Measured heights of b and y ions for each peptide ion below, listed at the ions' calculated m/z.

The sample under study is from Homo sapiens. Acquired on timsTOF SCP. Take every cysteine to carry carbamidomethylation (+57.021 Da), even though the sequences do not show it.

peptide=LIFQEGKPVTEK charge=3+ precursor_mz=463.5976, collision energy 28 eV
276.155, 17 "y_2"; 374.244, 29 "b_3"; 377.203, 56 "y_3"; 476.271, 47 "y_4"; 502.302, 23 "b_4";
508.275, 61 "y_9^2+"; 573.324, 100 "y_5"; 581.809, 41 "y_10^2+"; 631.345, 19 "b_5"; 638.351, 56 "y_11^2+";
701.419, 23 "y_6"; 758.441, 31 "y_7"; 887.483, 21 "y_8"; 1015.542, 21 "y_9"

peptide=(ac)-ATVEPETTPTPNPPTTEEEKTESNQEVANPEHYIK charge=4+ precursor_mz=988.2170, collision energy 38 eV
260.197, 16 "y_2"; 314.171, 87 "b_3"; 423.260, 62 "y_3"; 443.214, 100 "b_4"; 540.266, 61 "b_5";
770.357, 38 "b_7"; 786.414, 23 "y_6"; 829.394, 50 "y_14^2+"; 871.404, 26 "b_8"; 900.457, 24 "y_7";
1073.008, 55 "y_18^2+"; 1335.630, 45 "y_23^2+"

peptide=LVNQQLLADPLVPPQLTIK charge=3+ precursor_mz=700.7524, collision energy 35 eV
327.203, 28 "b_3"; 398.750, 100 "y_7^2+"; 583.320, 53 "b_5"; 696.404, 64 "b_6"; 699.440, 57 "y_6";
796.493, 73 "y_7"; 895.561, 45 "y_8"; 995.552, 25 "b_9"; 1105.698, 57 "y_10"

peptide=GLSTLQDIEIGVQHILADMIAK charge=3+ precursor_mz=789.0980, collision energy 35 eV
472.277, 62 "b_5"; 600.335, 76 "b_6"; 648.339, 81 "y_6"; 761.423, 15 "y_7"; 769.424, 71 "y_14^2+";
825.966, 100 "y_15^2+"; 883.479, 63 "y_16^2+"; 947.509, 68 "y_17^2+"

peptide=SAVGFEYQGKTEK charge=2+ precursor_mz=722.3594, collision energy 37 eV
258.145, 75 "b_3"; 315.166, 34 "b_4"; 377.203, 70 "y_3"; 462.235, 28 "b_5"; 505.298, 49 "y_4";
562.320, 100 "y_5"; 591.277, 59 "b_6"; 690.378, 61 "y_6"; 754.341, 27 "b_7"; 853.441, 85 "y_7";
882.399, 44 "b_8"; 939.421, 44 "b_9"; 982.484, 37 "y_8"; 1067.516, 45 "b_10"; 1129.552, 57 "y_9";
1168.563, 60 "b_11"; 1186.574, 42 "y_10"

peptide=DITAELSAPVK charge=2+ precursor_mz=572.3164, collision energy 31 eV
343.234, 64 "y_3"; 401.203, 8 "b_4"; 414.271, 99 "y_4"; 501.303, 100 "y_5"; 614.387, 61 "y_6";
743.430, 72 "y_7"; 814.467, 73 "y_8"; 915.515, 14 "y_9"